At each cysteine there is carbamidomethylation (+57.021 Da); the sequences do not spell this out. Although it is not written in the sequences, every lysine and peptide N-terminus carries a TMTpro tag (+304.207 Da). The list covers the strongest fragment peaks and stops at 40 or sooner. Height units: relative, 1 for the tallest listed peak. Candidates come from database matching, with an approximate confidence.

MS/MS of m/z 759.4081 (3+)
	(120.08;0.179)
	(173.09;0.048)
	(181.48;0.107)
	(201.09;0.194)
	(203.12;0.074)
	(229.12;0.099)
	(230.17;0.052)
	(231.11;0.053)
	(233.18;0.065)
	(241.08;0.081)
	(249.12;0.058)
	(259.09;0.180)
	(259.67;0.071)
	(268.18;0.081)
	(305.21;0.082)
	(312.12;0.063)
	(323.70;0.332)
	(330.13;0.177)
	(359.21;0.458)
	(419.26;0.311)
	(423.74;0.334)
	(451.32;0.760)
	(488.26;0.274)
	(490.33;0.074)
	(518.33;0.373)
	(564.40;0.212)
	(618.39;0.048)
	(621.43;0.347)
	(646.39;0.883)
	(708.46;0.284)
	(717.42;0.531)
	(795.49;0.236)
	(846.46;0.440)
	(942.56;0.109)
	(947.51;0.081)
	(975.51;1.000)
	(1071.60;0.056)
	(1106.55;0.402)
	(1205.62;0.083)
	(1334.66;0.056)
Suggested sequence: NVQAEEMVEFSSGLK (very high)
Chemical formula: C87[13C]14H164N20[15N]4O32S | Monoisotopic mass: 2275.2015 Da | Error: +0.4 ppm | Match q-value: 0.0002 | Neutral mass: 2275.202 Da | Order not fixed by the main ion series: none
Fragment ions:
	(120.08;0.179) immonium F
	(173.09;0.048) AE-CO internal
	(181.48;0.107) unknown
	(201.09;0.194) AE internal
	(203.12;0.074) MV-CO internal
	(229.12;0.099) VE internal
	(230.17;0.052) unknown
	(231.11;0.053) MV internal
	(233.18;0.065) unknown
	(241.08;0.081) EE-H2O internal
	(249.12;0.058) unknown
	(259.09;0.180) EE internal
	(259.67;0.071) unknown
	(268.18;0.081) unknown
	(305.21;0.082) cleaved tag
	(312.12;0.063) AEE-H2O internal
	(323.70;0.332) unknown
	(330.13;0.177) AEE internal
	(359.21;0.458) unknown
	(419.26;0.311) b1
	(423.74;0.334) unknown
	(451.32;0.760) y1
	(488.26;0.274) unknown
	(490.33;0.074) a2
	(518.33;0.373) b2
	(564.40;0.212) y2
	(618.39;0.048) a3
	(621.43;0.347) y3
	(646.39;0.883) b3
	(708.46;0.284) y4
	(717.42;0.531) b4
	(795.49;0.236) y5
	(846.46;0.440) b5
	(942.56;0.109) y6
	(947.51;0.081) a6
	(975.51;1.000) b6
	(1071.60;0.056) y7
	(1106.55;0.402) b7
	(1205.62;0.083) b8
	(1334.66;0.056) b9

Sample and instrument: The study covers Homo sapiens and Mus musculus. The digesting enzyme was trypsin. Precursors were fragmented using HCD; instrument: Orbitrap Eclipse.